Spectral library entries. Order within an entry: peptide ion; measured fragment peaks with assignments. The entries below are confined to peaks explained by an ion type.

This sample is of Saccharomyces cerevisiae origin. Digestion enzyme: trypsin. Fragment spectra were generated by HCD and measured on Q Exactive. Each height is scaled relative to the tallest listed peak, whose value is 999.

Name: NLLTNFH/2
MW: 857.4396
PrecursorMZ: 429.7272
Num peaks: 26
86.097 999 immonium L/I
87.056 94 a1
110.071 265 immonium H
120.081 83 immonium F
156.077 510 y1
187.144 96 internal-LT-CO
197.129 15 internal-LT-H2O
199.180 62 internal-LL-CO
200.139 825 a2
215.138 71 internal-LT
216.098 49 internal-TN
227.175 15 internal-LL
228.134 138 b2
285.135 30 y2-H2O
303.145 143 y2
311.171 41 internal-LTN-H2O
329.181 62 internal-LTN
341.218 38 b3
363.165 13 internal-TNF
417.188 66 y3
476.249 31 internal-LTNF
500.223 16 y4-H2O
501.209 14 y4-NH3
518.235 142 y4
613.312 15 y5-H2O
631.318 97 y5
Certainty: very strong

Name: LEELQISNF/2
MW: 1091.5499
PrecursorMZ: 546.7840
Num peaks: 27
84.045 103 immonium E-H2O
86.097 851 immonium L/I
87.056 143 immonium N
101.072 110 immonium Q
120.081 999 immonium F
166.086 372 y1
201.124 41 internal-IS
202.082 267 internal-SN
214.155 28 internal-LQ-CO
215.139 260 a2
225.123 59 b2-H2O
242.150 178 internal-LQ
243.133 349 b2
259.092 95 internal-EE
263.102 126 y2-NH3
280.129 159 y2
350.134 49 y3-NH3
353.181 51 internal-ELQ-H2O
355.234 33 internal-LQI
367.161 48 y3
371.193 140 internal-ELQ
372.175 352 b3
457.265 42 a4
484.277 36 internal-ELQI
485.260 140 b4
595.310 34 b5-H2O
613.316 136 b5
Certainty: very strong